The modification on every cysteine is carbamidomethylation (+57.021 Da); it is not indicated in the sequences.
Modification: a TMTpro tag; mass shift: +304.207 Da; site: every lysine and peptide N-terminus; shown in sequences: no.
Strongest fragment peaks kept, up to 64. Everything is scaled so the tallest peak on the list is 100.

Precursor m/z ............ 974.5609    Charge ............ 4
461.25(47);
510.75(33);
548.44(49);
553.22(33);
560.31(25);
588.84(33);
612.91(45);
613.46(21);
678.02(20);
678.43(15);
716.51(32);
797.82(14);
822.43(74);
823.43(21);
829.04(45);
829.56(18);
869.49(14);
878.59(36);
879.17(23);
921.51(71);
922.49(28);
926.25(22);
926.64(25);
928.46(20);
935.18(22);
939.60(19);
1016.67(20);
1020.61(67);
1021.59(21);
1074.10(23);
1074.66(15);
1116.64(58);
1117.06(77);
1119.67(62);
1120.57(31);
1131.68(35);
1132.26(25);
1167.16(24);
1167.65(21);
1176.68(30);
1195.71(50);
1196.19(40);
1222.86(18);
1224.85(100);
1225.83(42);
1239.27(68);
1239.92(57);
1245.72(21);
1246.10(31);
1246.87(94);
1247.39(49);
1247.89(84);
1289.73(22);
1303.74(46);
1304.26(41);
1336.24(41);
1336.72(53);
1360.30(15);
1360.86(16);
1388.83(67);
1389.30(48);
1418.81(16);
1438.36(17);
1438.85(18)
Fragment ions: 548.44 (y2 +PK); 1224.85 (y5 +PFK); 612.91 (y5 2+); 878.59 (y7 2+ +VK); 935.18 (y8 2+ +I); 1016.67 (y9 2+ +Y); 1167.16 (y12 2+ +ADD); 1195.71 (y13 2+ +G); 797.82 (y13 3+); 1239.27 (y14 2+ +S); 1303.74 (y15 2+ +E); 1360.30 (y16 2+ +L); 1388.83 (y17 2+ +G); 1438.36 (y18 2+ +V); 822.43 (b5); 921.51 (b6 +V); 1020.61 (b7 +V); 1119.67 (b8 +V); 560.31 (b8 2+); 1176.68 (b9 +G); 1289.73 (b10 +L); 1418.81 (b11 +E); 1336.24 (b20 2+); 823.43 (b5 13C); 922.49 (b6 13C); 1021.59 (b7 13C); 1120.57 (b8 13C); 1225.83 (y5 13C)
Sequences that fit:
  SDTVDVVVGLESGADDYIVKPFKPK | near certain
Modified residues: only the fixed ones
Theoretical neutral mass: 3894.2136 Da
Mass error: +0.2 ppm
Measured neutral mass: 3894.214 Da

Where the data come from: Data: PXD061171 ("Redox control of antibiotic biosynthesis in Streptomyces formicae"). Species sampled: Streptomyces formicae. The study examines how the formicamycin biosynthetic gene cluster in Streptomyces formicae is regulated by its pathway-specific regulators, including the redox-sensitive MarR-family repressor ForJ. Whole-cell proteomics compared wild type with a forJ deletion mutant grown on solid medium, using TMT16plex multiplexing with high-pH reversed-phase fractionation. Sample conditions: material: whole-cell biomass; medium: SFM agar; time: 5 days growth. The enzyme used for digestion was trypsin. Data were collected with CID fragmentation on Orbitrap Eclipse. Expect fragment mass errors of up to 0.5 m/z.